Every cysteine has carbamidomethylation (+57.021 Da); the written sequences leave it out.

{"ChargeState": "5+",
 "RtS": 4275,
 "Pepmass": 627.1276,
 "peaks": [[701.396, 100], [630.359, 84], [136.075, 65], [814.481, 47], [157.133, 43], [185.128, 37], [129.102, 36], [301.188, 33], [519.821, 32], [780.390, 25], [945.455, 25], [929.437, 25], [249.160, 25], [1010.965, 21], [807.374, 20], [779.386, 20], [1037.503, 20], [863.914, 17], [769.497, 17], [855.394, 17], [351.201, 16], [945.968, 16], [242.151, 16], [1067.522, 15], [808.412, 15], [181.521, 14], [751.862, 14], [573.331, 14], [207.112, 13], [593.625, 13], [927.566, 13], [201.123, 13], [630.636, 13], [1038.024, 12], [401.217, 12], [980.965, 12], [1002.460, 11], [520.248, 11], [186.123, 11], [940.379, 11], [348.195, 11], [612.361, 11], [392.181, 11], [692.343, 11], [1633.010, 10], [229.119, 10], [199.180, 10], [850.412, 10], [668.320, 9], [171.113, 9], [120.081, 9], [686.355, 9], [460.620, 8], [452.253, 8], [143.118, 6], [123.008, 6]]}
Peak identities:
y1-H2O: 129.102
immonium Y: 136.075
a2: 157.133
b2: 185.128
y2-H2O: 186.123
internal LD-CO: 201.123
internal LD: 229.119
internal LAG: 242.151
y3: 301.188
b3: 348.195
y8++: 351.201
internal YLD: 392.181
b8++: 452.253
y6: 573.331
y7: 630.359
y8: 701.396
y9: 814.481
y10: 927.566
b18++: 1037.503
Candidate sequences:
* LAYLDAQKEQEAEKAEQQMLLAGSGKPGK, very likely
Modified residues: none | Molecular formula: C135H223N37O46S | Calculated monoisotopic mass: 3130.5969 Da | Mass error: +1.5 ppm | Source protein: DEAD/DEAH box helicase domain-containing protein (TGME49_294350, A0A125YTI6) | Protein positions: 1241-1269 | Observed mass: 3130.602 Da | Residues the ladder does not order: L1-A2, L4-K8, E9-Q18, S24-K26, P27-K29

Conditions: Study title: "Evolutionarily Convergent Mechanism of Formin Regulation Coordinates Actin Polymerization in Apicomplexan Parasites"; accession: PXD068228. The sample was obtained from Toxoplasma gondii ME49. Conditions of this sample: strain: ME49; extract: in-gel tryptic digest. The proteins had been digested by trypsin. The instrument used was Orbitrap Eclipse.